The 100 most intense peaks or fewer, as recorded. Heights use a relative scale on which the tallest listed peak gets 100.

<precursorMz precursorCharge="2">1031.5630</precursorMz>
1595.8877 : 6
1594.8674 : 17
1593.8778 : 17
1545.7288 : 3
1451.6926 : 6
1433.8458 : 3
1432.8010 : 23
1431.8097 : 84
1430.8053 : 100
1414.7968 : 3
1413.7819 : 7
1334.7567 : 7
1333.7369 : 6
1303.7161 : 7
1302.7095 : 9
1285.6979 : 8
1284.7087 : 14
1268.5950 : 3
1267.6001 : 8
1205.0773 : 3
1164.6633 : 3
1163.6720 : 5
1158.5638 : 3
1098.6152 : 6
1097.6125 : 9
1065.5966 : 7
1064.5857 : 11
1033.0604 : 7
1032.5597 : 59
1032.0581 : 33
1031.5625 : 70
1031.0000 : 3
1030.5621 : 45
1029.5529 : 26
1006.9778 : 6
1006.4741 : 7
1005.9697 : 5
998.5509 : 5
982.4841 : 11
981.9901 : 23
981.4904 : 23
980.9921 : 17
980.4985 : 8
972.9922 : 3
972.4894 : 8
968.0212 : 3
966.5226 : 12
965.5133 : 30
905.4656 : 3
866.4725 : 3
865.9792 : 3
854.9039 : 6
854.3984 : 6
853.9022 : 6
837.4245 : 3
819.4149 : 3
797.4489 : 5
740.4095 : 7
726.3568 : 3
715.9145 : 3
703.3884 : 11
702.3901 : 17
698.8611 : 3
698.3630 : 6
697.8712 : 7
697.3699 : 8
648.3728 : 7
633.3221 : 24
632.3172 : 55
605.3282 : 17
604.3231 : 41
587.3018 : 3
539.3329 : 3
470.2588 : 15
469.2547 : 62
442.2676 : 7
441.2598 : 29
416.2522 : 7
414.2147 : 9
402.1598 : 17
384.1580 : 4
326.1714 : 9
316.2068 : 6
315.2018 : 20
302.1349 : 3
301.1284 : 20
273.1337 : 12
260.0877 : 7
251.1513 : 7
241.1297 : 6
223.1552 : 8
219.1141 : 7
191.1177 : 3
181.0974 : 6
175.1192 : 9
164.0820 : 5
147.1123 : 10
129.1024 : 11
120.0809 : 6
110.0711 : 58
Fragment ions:
y13+: 1430.81
y13+ iso1: 1431.81
precursor++: 1031.56
b4+: 469.25
precursor++ iso2: 1032.56
immonium H: 110.07
b5+: 632.32
a5+: 604.32
precursor++ iso1: 1032.06
y8+: 965.51
a4+: 441.26
b5+ iso1: 633.32
y13+ iso2: 1432.80
internal HY: 301.13
y14+ iso1: 1594.87
y14+: 1593.88
a5+ iso1: 605.33
b4+ iso1: 470.26
internal HY-CO: 273.13
y8+ iso1: 966.52
y9+: 1064.59
y1-H2O+: 129.10
y1+: 147.11
internal LHY: 414.21
b10+: 1097.61
internal LH-CO: 223.16
b2+: 219.11
internal LH: 251.15
precursor++ iso3: 1033.06
y6+: 740.41
y13-NH3+: 1413.78
a4+ iso1: 442.27
y9+ iso1: 1065.60
y12+: 1333.74
immonium F: 120.08
b10+ iso1: 1098.62
y10+: 1163.67
y14++: 797.45
b9+: 998.55
y15++: 865.98
y13++: 715.91
a2+: 191.12
y13-NH3+ iso1: 1414.80
internal HY iso1: 302.13
Call: AFLHYPGLVVPQPQRPDK (prob. 0.99)
Mods: none; Calculated monoisotopic mass: 2061.1160 Da; Cleavages seen: 10 of 17; Organism: Homo sapiens; Observed mass: 2061.111 Da; Stretches of unproven order: A1-F2, G7-L8, P11-Q12, P13-D17

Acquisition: Sample: Homo sapiens. Sample conditions: run type: fraction series; strain: HCCLM3; material: cells; health: hepatocellular carcinoma; method: Q Exactive, data-dependent LC-MS/MS. Fragmentation was carried out by HCD.